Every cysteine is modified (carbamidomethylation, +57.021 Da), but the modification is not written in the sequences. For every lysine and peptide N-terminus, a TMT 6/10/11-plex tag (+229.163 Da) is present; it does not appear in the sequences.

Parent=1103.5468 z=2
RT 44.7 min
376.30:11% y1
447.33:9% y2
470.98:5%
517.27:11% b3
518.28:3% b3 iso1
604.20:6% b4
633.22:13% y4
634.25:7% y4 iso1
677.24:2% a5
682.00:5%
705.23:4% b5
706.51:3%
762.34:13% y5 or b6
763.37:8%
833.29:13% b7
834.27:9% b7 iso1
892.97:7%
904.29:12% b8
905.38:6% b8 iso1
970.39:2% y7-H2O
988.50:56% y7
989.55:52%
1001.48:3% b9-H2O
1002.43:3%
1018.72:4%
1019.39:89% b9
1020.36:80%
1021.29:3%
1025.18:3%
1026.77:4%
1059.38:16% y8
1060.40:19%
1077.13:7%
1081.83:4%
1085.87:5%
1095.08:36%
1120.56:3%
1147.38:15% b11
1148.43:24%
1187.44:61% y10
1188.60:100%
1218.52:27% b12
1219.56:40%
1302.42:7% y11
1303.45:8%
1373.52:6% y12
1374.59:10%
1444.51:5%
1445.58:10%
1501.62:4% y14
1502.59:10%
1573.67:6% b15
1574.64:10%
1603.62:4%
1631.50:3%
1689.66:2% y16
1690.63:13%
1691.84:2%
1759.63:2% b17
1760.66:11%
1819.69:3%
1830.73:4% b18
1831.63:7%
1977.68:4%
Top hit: SAESTGAADGAAPEEGEAK
Estimated probability: 99%
Formula: C85[13C]8H150N22[15N]2O37
Mass error: -0.6 ppm
Intensity explained: 45%
Bonds covered: 11 of 18
From protein: Brain acid soluble protein 1 (Basp1, Q91XV3)
Organism: Mus musculus
Cleavage: one end was not made by the enzyme
Residues whose order the peaks leave open: S1-E3, G6-A7, G10-A11, P13-E15, G16-E17

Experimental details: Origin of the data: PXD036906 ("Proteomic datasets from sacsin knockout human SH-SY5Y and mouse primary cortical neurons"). Origin (species): Mus musculus. The protease here was trypsin. The fragments were produced by CID. MS2 resolution: low (0.5 m/z tolerance).